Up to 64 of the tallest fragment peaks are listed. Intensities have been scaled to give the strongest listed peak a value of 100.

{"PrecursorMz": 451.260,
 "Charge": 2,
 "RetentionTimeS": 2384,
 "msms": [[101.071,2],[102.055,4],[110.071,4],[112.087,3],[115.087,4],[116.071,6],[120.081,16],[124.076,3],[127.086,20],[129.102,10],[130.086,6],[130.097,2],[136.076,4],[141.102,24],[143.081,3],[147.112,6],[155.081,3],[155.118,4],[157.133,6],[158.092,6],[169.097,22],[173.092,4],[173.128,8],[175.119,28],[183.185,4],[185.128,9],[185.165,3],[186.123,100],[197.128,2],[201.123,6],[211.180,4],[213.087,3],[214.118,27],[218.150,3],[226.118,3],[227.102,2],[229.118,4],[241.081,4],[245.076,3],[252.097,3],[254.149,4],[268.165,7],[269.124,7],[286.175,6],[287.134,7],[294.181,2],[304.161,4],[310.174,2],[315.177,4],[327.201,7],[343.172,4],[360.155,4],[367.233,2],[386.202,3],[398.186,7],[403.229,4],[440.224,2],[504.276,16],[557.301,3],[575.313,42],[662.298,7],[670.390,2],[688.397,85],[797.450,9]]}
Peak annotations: immonium E at 102.06, immonium R-NH3 at 112.09, int AT-H2O at 155.08, int LA-CO at 157.13, y1-NH3 at 158.09, int AT at 173.09, int TV-CO at 173.13, y1 at 175.12, int LA at 185.13, a2 at 186.12, int TV at 201.12, b2 at 214.12, int VE at 229.12, int LAT-H2O at 268.17, int LAT at 286.18, y2-NH3 at 287.13, y2 at 304.16, b3-NH3 at 310.17, b3 at 327.20, y3-NH3 at 386.20, y3 at 403.23, y4 at 504.28, y5-H2O at 557.30, y5 at 575.31, y6-H2O at 670.39, y6 at 688.40
ID: NVLATVER
Confidence: very high, 99%
Chemical formula: C38H68N12O13 | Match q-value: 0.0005 | Source protein: Uncharacterized protein (Bma-dig-1, A0A4E9F4E4) | Organism: Brugia malayi | Precursor neutral mass: 900.505 Da | Order not fixed by the main ion series: N1-V2

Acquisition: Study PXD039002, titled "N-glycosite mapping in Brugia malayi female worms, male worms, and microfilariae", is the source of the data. The sample comes from Brugia malayi. Worm lysis in SDS/DTT, FASP trypsin digestion, optional Fbs1-GYR N-glycopeptide enrichment, PNGase F deglycosylation in 18O water; nanoLC C18 (Aurora 25 cm) 180 min gradient, Q Exactive, top-10 stepped-energy HCD, technical triplicates. Conditions of this sample: material: microfilariae; time: microfilariae; treatment: PNGase F deglycosylation in 18O water; extract: total tryptic peptides (no enrichment). Proteolysis: trypsin. How were the spectra acquired? On Q Exactive, using HCD.